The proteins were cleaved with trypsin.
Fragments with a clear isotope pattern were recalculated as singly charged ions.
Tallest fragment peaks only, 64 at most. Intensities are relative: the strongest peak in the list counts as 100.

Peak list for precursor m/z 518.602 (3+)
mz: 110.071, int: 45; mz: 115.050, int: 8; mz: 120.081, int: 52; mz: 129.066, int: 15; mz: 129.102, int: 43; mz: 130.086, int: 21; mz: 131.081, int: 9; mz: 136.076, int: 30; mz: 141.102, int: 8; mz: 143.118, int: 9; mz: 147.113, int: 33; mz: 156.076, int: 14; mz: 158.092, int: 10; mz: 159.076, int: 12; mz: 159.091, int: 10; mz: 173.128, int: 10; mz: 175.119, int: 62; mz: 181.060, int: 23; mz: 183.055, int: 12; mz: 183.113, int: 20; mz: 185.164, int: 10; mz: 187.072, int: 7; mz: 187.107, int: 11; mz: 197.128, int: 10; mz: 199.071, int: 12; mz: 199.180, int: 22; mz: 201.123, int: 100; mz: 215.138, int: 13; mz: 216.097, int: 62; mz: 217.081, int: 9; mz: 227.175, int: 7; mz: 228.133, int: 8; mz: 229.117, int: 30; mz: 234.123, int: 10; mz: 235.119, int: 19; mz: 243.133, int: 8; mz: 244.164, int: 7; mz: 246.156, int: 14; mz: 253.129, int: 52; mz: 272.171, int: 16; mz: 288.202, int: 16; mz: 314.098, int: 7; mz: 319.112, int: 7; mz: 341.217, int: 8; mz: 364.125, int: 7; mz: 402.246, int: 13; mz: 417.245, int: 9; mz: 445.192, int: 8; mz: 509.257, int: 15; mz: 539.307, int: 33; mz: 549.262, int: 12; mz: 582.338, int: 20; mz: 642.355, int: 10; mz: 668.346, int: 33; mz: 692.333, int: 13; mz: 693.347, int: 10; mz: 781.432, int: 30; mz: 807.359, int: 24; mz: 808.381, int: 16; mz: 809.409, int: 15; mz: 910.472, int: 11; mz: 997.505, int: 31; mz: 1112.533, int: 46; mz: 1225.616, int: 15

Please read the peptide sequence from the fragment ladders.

The precursor at m/z 518.602 with charge 3+ has a neutral mass of 1552.784 Da.

y series, C-terminal residue first, counted from water plus a proton (19.018):
y1 175.119: +156.101 = R
y3 402.246: +227.127 = perhaps A + R, or L/I + N, or Q + V (order unknown)
y4 539.307: +137.061 = H
y5 668.346: +129.039 = E
y6 781.432: +113.086 = L/I
y7 910.472: +129.040 = E
y8 997.505: +87.033 = S
y9 1112.533: +115.028 = D
y10 1225.616: +113.083 = L/I
Last y ion to whole peptide (MH+): 328.18 = an unassigned stretch

Together the steps give [328.18 Da]LDSELEH[227.127 Da]R, with each open stretch written as its mass. I and L are not distinguished.

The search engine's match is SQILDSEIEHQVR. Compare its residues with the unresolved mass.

- SQI: calculated 328.175, observed 328.18
- QV: calculated 227.127, observed 227.127
Calculated mass 1552.785 Da; observed 1552.784 Da.

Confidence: 99%
Fragment annotation:
110.071  immonium H
158.092  y1-NH3+
175.119  y1+
199.071  b2-NH3+
216.097  b2+
402.246  y3+
445.192  internal LDSE
539.307  y4+
668.346  y5+
781.432  y6+
910.472  y7+
997.505  y8+
1112.533  y9+
1225.616  y10+